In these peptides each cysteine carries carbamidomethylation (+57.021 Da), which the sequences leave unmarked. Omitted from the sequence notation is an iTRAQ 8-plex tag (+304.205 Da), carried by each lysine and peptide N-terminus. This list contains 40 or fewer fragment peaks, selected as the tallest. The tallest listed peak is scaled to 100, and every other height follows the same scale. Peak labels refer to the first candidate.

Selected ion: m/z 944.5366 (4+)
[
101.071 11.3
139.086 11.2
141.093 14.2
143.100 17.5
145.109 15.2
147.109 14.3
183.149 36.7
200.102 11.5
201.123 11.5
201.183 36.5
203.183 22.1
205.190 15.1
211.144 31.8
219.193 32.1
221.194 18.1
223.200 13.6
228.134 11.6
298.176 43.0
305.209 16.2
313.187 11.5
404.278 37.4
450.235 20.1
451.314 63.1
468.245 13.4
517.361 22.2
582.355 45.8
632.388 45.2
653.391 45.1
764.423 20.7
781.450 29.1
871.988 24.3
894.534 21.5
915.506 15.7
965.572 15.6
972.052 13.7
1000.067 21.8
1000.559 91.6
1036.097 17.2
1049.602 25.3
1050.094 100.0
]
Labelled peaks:
y1+	451.314
y2+	582.355
y3+	653.391
y4+	781.450
y5+	894.534
y6+	965.572
b1+	404.278
b2+	517.361
b3+	632.388
b13++	1000.067
b14++	1049.602
y4-NH3+	764.423
int. PIS	298.176
int. QAI	313.187
immonium Q	101.071
whole tag	305.209
Top hit: VLN[+0.9840]GLKETYNSLGVPISSTVQAIQAMK
Estimated probability: 90%
Modifications: deamidation on N3; Elemental formula: C147[13C]21H284N41[15N]3O50S; Monoisotopic mass: 3774.1369 Da; Precursor error: -5.2 ppm; Matched intensity: 44%; Backbone bonds with an ion: 11 of 26; Organism: Microcystis aeruginosa

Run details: The origin of the sample is Microcystis aeruginosa. Recorded for this sample: strain: FACHB-905; material: cells; medium: BG-11 with varied phosphorus; time: 7 days; mixed conditions: phosphorus 5.4 mg/L (2 replicates), 0.054 mg/L (3 replicates), 0 mg/L (3 replicates); fraction: SCX fraction 9. The proteins had been digested by trypsin. MS instrument: Q Exactive HF | fragmentation: HCD.